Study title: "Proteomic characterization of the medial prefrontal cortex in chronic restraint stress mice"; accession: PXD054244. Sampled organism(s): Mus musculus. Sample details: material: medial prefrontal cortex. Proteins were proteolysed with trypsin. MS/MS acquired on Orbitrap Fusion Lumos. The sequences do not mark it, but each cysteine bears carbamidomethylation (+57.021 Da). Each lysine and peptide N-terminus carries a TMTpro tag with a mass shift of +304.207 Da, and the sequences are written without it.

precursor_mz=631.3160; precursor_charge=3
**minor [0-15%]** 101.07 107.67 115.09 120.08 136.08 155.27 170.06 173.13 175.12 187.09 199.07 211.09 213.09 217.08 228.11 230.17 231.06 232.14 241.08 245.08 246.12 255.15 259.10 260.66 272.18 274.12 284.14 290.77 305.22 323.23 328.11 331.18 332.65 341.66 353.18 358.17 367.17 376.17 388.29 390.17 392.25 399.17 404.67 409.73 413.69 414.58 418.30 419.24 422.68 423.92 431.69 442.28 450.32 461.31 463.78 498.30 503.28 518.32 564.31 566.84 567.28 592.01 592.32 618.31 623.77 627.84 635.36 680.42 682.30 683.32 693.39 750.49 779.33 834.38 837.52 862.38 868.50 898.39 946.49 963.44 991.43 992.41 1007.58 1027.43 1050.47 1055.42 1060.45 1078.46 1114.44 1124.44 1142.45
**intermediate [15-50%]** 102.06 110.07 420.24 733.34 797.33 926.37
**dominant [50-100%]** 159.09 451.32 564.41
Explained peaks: 451.32 = y1 +K; 564.41 = y2 +I; 750.49 = y3 +W; 837.52 = y4 +S; 420.24 = b1 +D; 567.28 = b2 +M[+15.9949]; 682.30 = b3 +D; 797.33 = b4 +D; 926.37 = b5 +E; 1055.42 = b6 +E; 1142.45 = b7 +S; 503.28 = b2-CH4SO; 618.31 = b3-CH4SO; 733.34 = b4-CH4SO; 779.33 = b4-H2O; 862.38 = b5-CH4SO; 1078.46 = b7-CH4SO; 1124.44 = b7-H2O; 392.25 = a1; 1027.43 = a6; 199.07 = ES-H2O internal; 217.08 = ES internal; 231.06 = DD internal; 241.08 = EE-H2O internal; 245.08 = DE internal; 246.12 = SW-CO internal; 259.10 = EE internal; 274.12 = SW internal; 102.06 = imm(E); 159.09 = imm(W); 305.22 = whole tag
Suggested sequence: DM[+15.9949]DDEESWIK, probability 0.99
PTMs: oxidation on M2
Chemical formula: C69[13C]14H128N14[15N]4O29S
Calculated mass: 1890.9166 Da
Error: +5.0 ppm
Intensity explained: 65%
Bonds covered: 9 of 9
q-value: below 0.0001
Protein match: Spectrin alpha chain, non-erythrocytic 1 (Sptan1, P16546)
Organism: Mus musculus
Stretches of unproven order: none